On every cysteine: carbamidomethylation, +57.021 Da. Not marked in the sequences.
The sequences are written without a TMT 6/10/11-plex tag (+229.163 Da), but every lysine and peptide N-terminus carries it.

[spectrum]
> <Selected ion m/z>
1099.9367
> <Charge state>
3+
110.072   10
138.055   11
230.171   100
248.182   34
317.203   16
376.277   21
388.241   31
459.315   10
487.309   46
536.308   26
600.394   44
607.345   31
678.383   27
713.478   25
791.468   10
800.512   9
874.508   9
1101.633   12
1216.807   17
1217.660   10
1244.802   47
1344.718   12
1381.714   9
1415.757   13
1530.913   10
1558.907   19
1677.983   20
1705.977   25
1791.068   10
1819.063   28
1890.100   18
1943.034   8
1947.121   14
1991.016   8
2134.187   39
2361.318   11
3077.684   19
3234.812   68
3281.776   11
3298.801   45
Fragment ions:
376.277 y1
536.308 y2
607.345 y3
678.383 y4
791.468 y5
317.203 b1
388.241 b2
487.309 b3
600.394 b4
713.478 b5
800.512 b6
1244.802 b8
1558.907 b11
1705.977 b12
1819.063 b13
1890.100 b14
1947.121 b15
874.508 y6-CH4SO
1101.633 y8-CH4SO
1344.718 y11-CH4SO
1415.757 y12-CH4SO
459.315 a3
1216.807 a8
1530.913 a11
1677.983 a12
1791.068 a13
230.171 cleaved tag
Candidate sequences:
#1 SAVLISSKPGCFIAGADINM(ox)LAACK	firm
Modified residues: oxidation on M20
Elemental formula: C136[13C]12H248N33[15N]3O41S3
Theoretical neutral mass: 3296.7903 Da
Precursor error: -0.6 ppm
Share of listed intensity explained: 70%
Bonds covered: 17 of 24
From protein: Trifunctional enzyme subunit alpha, mitochondrial (HADHA, P40939)
Location: 87-111
Taxon: Homo sapiens

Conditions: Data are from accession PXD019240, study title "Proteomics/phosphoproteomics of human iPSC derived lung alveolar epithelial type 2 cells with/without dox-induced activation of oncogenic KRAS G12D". The origin of the sample is Homo sapiens. Sample conditions: strain: iPSC line with NKX2-1 GFP and SFTPC tdTomato reporters; material: iPSC-derived alveolar epithelial type 2 cells; genotype: doxycycline-inducible KRAS G12D in AAVS1; extract: whole proteome; tmt mix: doxycycline vs vehicle. The peptides result from digestion with trypsin. The data come from Q Exactive HF-X. Charge deconvolution was applied to those fragments whose charge was readable.